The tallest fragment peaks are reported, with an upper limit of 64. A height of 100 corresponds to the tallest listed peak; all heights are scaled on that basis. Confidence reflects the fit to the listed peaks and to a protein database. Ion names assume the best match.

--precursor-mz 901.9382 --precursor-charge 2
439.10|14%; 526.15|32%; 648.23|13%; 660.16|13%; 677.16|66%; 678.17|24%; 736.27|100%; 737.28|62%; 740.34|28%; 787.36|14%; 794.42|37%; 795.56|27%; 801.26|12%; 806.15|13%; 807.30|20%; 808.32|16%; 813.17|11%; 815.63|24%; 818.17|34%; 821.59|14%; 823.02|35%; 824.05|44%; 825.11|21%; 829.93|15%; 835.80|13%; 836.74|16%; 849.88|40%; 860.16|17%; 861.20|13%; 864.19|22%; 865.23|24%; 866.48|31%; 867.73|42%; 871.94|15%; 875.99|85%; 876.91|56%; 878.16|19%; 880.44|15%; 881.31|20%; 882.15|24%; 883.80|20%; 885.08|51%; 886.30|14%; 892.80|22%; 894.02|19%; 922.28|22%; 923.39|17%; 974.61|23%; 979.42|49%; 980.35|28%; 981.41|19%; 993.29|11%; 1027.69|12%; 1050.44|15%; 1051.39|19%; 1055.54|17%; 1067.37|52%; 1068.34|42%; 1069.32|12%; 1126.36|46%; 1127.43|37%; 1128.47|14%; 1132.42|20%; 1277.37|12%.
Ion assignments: 439.10 (y3); 526.15 (y4); 660.16 (b6-NH3); 677.16 (b6); 678.17 (b6 13C); 736.27 (y6); 737.28 (y6 13C); 794.42 (y14^2+); 807.30 (b7-NH3); 829.93 (y15^2+); 864.19 (b8-NH3); 865.23 (y7); 881.31 (b8); 892.80 (parent-H2O^2+); 922.28 (y8); 979.42 (y9); 980.35 (y9 13C); 1067.37 (b10); 1068.34 (b10 13C); 1126.36 (y10); 1127.43 (y10 13C); 1277.37 (b12)
Assignment: [Carbamidomethyl]-SAFSNLFGGEPLSYTR
Chance of being right: 70%
Other candidates: another sequence or form - 30%
Precursor neutral mass: 1801.862 Da

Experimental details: The proteins had been digested by trypsin. Ion dissociation was performed by CID. Fragment tolerance: 0.5 m/z.